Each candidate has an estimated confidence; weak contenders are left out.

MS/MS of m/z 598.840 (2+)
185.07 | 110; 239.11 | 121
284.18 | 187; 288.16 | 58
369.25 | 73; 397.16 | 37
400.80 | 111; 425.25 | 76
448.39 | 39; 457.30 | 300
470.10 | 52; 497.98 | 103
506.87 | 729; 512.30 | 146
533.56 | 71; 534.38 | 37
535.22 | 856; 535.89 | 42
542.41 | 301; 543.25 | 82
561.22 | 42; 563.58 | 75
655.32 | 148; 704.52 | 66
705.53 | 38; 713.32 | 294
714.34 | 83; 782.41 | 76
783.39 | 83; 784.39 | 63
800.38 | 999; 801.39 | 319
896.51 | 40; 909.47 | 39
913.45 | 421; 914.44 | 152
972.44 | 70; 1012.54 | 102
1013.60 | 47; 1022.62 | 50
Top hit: IAVISNSSHLR, secure, 99%
Molecular formula: C51H89N17O16
Calculated monoisotopic mass: 1195.6673 Da
Source protein: DNA 3'-5' helicase (pcrA, Q600N7)
Residues: 32-42
Species: Mesomycoplasma hyopneumoniae
Neutral mass: 1195.665 Da
Order taken from the database: N6-S7
Fragment matches: 800.38 y7, 506.87 y9++, 913.45 y8, 801.39 y7 iso1, 542.41 y10++, 457.30 y8++, 713.32 y6, 284.18 b3, 914.44 y8 iso1, 512.30 y4, 400.80 y7++, 185.07 b2, 497.98 y9-H2O++, 1012.54 y9, 714.34 y6 iso1, 783.39 y7-NH3, 425.25 y3, 782.41 y7-H2O, 369.25 a4, 288.16 y2, 1022.62 b10, 1013.60 y9 iso1, 896.51 y8-NH3, 448.39 y8-H2O++, 909.47 b9, 397.16 b4

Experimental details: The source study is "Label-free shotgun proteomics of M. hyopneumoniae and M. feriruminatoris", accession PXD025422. Species in the dataset: Mesomycoplasma hyopneumoniae 232 and Mycoplasma feriruminatoris. The sample: strain: 232; material: cells; medium: Hayflick medium without glucose with 0.5% sodium pyruvate; time: 48 h growth. The digest was prepared with trypsin. Fragmentation was carried out by CID, with LTQ Orbitrap Velos as the instrument. Fragments were measured at unit resolution, so match them within 0.5 m/z.